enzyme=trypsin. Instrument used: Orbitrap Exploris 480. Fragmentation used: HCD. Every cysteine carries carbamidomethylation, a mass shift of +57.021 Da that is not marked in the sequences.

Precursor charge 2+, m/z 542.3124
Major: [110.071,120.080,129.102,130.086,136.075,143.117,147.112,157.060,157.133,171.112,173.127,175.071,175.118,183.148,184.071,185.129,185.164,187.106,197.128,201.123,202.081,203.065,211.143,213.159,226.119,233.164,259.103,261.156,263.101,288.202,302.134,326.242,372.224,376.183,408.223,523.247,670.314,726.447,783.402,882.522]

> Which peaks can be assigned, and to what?
- y1 +R, 175.118
- y2 +I, 288.202
- y6, 726.447
- b2 +NS, 202.081
- b3 +G, 259.103
- b2-H2O, 184.071

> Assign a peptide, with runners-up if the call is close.
NSGVPLLDIR
Certainty: confident